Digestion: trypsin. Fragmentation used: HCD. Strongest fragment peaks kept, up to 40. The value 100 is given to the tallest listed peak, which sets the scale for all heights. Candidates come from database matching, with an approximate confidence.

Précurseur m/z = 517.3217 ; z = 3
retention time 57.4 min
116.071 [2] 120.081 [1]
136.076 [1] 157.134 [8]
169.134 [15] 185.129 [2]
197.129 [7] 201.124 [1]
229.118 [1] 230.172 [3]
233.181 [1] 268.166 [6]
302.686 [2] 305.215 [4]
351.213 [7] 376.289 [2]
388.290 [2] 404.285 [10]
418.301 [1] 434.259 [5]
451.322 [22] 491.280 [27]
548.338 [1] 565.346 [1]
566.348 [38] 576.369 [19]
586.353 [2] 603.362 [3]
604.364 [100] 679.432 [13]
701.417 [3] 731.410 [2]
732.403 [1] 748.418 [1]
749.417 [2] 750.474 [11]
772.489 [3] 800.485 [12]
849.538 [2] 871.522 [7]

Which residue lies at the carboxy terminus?
Residue: lysine (K).

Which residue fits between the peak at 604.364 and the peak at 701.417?
A residue mass of 97.053, that of proline (P), matches the observed gap of 97.053.

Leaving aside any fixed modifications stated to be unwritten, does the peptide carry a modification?
Yes (a TMTpro tag on the N-terminus and a TMTpro tag on K9).

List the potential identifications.
1) [TMTpro]-EGLPVALDK[TMTpro] 0.99

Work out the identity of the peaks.
157.13 is internal AL-28, 169.13 is internal PV-28, 185.13 is internal AL, 197.13 is internal PV, 201.12 is internal LD-28, 229.12 is internal LD, 268.17 is internal GLP, 305.22 is whole tag, 434.26 is b1, 451.32 is y1, 491.28 is b2, 548.34 is y2-18, 566.35 is y2, 576.37 is a3, 586.35 is b3-18, 604.36 is b3, 679.43 is y3, 701.42 is b4, 750.47 is y4, 772.49 is a5, 800.49 is b5, 849.54 is y5, 871.52 is b6

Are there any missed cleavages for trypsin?
No missed sites.

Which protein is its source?
RNA transcription, translation and transport factor protein (RTRAF, Q9Y224), residues 177 to 185.

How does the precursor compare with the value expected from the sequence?
The expected m/z is 517.3197, making the error +3.9 ppm.

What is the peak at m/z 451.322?
m/z 451.322 is labelled y1, which refers to the last residue (K), charge 1+.